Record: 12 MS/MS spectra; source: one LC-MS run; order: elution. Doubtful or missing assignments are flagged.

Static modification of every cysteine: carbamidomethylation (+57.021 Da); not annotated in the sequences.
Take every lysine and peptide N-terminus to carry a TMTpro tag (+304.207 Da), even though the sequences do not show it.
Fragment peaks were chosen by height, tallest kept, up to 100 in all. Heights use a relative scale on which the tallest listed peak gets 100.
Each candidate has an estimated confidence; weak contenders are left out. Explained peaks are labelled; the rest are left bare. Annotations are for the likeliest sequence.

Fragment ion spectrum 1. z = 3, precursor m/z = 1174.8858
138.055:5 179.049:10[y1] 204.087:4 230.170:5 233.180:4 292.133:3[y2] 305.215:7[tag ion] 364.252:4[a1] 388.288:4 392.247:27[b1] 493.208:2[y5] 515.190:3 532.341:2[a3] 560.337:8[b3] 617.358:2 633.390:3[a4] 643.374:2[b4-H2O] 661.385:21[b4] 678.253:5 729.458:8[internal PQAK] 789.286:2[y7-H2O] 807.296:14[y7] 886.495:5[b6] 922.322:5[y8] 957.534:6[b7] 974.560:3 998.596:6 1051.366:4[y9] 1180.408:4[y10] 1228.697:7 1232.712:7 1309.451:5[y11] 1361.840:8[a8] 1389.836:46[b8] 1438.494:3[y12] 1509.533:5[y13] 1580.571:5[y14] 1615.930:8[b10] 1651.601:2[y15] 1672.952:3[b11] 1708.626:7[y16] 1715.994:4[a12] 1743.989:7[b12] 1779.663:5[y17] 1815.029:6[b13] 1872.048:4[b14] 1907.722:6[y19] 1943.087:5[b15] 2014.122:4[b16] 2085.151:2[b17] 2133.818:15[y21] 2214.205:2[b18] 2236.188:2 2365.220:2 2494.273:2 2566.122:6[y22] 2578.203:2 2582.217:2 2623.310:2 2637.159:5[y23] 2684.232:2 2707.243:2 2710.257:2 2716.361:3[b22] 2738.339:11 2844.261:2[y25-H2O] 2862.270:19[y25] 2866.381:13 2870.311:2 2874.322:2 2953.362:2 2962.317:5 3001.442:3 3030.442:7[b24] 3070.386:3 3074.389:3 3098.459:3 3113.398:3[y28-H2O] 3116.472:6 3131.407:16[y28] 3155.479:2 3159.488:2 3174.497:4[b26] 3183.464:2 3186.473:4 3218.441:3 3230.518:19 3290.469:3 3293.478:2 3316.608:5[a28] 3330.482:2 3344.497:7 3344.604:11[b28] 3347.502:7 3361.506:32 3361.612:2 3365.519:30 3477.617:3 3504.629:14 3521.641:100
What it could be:
  SPATPQAKPEGAAGAAAEEEEDEYSGGLC with a sodium ion in place of a proton (+21.982 Da) (unlocalised) (confidence 90%)
Protein match: Gamma-soluble NSF attachment protein (Napg, A6IXL2)
Taxon: Rattus norvegicus

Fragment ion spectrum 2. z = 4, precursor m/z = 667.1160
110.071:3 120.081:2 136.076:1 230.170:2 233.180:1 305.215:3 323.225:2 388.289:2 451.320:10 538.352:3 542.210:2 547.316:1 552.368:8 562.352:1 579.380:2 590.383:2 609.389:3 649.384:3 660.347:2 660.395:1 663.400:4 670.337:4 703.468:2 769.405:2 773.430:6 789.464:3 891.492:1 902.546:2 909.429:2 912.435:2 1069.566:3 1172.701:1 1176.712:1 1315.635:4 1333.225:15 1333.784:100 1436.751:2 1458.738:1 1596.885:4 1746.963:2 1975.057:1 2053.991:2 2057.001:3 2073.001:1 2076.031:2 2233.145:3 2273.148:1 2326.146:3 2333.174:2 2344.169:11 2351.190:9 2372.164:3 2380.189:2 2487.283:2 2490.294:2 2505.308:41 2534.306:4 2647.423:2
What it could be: not identified

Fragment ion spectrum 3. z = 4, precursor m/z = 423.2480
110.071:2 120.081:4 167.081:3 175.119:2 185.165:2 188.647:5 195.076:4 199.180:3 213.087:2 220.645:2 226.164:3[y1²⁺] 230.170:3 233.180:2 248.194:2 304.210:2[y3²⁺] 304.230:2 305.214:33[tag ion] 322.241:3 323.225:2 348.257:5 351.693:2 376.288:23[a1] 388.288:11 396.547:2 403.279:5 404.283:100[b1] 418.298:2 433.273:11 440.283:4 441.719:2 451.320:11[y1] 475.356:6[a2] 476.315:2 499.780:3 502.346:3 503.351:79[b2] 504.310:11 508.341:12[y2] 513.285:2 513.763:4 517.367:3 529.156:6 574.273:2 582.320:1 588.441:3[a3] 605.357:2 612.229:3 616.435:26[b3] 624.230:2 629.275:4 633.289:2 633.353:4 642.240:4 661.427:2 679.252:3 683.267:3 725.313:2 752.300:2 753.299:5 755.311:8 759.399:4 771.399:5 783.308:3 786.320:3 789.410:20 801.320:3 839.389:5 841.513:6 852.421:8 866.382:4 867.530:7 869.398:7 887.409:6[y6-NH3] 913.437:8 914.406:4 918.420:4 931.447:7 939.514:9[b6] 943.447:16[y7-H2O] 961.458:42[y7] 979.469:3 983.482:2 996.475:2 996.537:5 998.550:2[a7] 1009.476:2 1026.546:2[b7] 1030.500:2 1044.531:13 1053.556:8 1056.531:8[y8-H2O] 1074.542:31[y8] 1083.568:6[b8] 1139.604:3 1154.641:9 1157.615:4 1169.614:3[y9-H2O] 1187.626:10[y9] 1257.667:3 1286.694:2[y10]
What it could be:
  VVLIGDSGVGK and a calcium ion in place of two protons (+37.947 Da), position not fixed by the fragments (confidence 90%)

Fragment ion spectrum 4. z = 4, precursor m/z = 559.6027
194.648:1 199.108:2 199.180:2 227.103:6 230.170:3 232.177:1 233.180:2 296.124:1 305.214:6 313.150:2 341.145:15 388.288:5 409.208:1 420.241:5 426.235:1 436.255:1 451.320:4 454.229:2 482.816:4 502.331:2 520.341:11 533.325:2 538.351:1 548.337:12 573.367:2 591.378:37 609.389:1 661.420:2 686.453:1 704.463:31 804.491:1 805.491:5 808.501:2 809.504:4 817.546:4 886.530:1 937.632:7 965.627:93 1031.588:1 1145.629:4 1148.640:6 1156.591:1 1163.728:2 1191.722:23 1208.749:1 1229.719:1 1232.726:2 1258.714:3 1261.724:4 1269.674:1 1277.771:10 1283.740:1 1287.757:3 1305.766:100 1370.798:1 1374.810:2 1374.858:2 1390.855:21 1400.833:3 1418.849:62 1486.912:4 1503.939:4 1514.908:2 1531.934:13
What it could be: unknown

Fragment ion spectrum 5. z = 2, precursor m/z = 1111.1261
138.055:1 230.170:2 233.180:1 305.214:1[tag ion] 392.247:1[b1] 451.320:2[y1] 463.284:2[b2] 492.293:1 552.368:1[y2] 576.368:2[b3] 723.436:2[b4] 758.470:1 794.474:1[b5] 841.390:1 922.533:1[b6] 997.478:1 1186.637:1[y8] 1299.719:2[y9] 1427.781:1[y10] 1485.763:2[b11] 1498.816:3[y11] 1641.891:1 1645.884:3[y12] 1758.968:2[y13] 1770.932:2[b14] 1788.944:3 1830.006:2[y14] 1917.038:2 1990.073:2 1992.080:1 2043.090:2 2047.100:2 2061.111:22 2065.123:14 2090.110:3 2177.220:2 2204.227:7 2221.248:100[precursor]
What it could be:
  SALFAQLNQGEAITK plus a sodium ion in place of a proton (+21.982 Da), site not determined (confidence 40%)

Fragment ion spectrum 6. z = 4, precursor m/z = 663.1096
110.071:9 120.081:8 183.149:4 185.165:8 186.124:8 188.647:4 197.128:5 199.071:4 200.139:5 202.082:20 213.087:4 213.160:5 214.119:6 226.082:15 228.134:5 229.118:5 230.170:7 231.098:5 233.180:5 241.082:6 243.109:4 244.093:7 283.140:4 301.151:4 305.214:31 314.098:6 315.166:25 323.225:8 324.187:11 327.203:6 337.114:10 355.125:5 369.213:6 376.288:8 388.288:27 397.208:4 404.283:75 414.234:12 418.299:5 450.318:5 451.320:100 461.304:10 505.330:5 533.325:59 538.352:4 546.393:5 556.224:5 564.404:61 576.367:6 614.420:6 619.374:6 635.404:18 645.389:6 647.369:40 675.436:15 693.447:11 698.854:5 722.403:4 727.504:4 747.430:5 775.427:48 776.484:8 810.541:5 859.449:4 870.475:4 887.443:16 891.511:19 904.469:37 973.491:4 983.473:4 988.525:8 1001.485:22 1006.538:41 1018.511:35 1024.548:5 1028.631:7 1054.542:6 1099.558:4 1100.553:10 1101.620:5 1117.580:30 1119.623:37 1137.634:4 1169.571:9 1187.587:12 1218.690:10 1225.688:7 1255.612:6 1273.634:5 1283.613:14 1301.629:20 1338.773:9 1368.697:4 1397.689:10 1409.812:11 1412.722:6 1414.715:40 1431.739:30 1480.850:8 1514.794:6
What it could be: no reliable match

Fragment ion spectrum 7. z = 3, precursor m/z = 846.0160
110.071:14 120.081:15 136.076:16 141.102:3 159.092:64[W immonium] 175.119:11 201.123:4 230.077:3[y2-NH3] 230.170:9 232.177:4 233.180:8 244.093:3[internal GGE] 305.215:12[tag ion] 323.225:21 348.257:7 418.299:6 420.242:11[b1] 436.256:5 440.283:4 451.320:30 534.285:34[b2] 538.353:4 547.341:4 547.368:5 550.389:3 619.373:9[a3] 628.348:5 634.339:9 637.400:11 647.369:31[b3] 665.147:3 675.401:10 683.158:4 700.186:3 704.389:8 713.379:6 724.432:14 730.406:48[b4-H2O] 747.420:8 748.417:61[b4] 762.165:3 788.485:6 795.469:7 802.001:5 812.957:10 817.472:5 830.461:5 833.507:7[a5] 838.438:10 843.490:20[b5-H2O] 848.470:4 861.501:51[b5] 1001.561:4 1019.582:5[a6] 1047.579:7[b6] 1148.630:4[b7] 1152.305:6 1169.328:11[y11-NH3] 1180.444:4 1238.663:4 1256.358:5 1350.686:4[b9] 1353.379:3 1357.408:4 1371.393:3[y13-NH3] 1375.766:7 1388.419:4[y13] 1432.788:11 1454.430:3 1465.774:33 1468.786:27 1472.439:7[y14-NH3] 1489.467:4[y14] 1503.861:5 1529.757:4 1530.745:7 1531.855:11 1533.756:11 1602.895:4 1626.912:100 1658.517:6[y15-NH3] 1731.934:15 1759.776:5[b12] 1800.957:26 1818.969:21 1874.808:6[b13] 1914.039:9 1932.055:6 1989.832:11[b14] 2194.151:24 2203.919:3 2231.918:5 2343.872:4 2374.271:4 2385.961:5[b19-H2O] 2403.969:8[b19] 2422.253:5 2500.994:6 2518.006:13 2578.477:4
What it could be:
  DNLTLWTSDQQDDDGGEGNN, carrying a calcium ion in place of two protons (+37.947 Da) at an undetermined site (confidence 90%)
Protein match: 14-3-3 protein gamma (Ywhag, P61983)
Taxon: Rattus norvegicus

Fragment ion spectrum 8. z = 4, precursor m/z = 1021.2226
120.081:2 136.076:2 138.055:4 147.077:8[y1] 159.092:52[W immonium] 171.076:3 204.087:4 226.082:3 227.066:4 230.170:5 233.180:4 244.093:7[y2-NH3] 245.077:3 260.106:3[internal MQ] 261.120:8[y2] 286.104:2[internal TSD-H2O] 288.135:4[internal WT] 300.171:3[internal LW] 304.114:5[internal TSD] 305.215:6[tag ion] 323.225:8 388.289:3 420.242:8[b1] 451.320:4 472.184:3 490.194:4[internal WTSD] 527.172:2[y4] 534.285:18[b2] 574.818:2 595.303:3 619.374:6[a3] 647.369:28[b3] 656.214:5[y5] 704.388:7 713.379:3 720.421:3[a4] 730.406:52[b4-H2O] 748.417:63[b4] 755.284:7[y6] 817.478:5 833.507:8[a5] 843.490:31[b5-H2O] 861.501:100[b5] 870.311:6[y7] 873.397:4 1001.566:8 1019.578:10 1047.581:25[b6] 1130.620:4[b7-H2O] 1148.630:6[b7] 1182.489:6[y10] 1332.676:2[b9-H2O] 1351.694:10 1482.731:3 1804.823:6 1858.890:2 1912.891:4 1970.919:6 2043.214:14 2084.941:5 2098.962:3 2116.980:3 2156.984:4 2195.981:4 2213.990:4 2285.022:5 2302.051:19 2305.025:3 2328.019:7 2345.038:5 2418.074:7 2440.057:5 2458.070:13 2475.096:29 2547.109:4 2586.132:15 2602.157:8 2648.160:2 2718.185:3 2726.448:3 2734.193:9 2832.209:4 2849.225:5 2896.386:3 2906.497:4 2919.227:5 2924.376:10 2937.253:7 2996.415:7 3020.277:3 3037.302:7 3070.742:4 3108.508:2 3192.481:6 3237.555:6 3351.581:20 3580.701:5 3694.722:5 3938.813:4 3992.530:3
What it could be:
  DNLTLWTSDMQGDGEEQNKEALQDVEDENQ plus a sodium ion in place of a proton (+21.982 Da), site not determined (confidence 40%)

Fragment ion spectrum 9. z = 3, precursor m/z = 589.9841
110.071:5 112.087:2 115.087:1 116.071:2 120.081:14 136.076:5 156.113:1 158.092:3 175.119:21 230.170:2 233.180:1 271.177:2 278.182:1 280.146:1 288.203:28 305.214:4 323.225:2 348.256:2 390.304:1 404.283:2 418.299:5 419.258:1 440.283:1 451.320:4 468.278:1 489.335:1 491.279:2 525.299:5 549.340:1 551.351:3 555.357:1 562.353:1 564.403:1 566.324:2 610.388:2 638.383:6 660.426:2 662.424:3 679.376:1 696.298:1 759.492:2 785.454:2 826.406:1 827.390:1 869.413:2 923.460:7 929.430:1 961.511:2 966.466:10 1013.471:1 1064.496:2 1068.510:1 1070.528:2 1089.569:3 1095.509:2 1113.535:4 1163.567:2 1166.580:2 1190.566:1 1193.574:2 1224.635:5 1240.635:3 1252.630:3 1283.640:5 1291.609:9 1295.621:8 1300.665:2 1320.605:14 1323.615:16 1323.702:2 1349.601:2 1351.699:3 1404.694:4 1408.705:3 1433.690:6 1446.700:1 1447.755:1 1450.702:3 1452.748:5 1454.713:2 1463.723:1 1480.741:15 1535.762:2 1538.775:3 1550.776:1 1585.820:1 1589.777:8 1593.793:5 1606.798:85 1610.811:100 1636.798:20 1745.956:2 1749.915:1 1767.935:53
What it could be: not identified

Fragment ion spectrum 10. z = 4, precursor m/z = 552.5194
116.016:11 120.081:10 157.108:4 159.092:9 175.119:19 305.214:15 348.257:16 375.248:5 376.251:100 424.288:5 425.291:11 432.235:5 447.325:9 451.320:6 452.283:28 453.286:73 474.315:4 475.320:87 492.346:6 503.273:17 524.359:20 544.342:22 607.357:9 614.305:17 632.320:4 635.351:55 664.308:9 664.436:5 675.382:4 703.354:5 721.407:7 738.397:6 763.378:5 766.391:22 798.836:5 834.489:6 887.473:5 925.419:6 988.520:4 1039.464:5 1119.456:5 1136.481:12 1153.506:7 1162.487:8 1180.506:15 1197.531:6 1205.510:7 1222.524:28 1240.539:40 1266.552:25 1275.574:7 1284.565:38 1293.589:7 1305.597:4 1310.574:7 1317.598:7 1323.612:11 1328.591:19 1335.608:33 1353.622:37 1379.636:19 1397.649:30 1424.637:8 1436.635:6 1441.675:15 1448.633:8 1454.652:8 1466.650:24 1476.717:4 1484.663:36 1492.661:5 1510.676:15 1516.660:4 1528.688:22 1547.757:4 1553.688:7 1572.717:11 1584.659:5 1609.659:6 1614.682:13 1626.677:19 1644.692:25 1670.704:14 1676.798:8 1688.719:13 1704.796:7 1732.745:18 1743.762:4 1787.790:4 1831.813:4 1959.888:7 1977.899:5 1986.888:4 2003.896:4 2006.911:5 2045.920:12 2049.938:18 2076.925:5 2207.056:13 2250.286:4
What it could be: no peptide assigned

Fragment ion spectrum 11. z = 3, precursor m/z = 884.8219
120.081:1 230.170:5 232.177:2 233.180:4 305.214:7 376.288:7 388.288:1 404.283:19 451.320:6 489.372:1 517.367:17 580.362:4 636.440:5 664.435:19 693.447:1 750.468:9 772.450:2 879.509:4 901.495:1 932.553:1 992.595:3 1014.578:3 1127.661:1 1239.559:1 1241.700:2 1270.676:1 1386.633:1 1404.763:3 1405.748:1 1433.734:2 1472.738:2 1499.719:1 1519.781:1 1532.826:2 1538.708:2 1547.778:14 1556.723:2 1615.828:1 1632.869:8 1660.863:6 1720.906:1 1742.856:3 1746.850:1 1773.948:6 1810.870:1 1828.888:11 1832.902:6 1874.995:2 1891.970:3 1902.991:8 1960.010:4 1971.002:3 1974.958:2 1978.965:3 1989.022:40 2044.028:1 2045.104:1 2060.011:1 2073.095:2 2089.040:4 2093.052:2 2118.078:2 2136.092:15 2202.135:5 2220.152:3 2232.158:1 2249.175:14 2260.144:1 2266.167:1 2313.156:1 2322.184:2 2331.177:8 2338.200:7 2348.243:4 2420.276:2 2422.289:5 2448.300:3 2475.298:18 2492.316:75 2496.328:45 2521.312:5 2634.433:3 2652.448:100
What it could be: unknown

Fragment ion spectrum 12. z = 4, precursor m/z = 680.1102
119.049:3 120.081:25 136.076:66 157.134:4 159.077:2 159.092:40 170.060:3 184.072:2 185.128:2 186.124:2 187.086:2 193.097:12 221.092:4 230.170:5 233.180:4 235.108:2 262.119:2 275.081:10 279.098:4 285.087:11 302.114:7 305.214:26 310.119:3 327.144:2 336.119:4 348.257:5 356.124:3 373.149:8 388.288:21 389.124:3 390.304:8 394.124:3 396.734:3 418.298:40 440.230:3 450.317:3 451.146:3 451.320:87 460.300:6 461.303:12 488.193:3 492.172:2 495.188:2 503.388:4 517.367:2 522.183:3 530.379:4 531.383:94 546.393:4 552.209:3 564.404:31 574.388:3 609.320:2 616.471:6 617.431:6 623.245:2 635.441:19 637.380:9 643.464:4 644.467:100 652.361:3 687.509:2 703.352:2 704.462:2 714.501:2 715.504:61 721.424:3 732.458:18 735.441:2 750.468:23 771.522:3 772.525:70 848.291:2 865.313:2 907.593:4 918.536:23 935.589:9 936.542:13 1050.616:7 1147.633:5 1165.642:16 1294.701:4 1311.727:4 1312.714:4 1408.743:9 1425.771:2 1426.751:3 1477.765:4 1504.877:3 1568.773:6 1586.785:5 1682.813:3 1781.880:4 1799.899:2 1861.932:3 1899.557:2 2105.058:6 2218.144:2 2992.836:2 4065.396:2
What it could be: no peptide assigned

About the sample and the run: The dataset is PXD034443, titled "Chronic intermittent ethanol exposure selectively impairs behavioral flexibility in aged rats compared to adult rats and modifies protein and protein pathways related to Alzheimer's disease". Species: Rattus norvegicus. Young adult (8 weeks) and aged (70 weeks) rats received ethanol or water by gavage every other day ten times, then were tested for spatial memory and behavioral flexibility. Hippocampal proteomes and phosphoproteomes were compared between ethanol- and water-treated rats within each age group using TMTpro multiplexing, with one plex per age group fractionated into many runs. Proteolysis: trypsin. Note that the instrument was Q Exactive HF.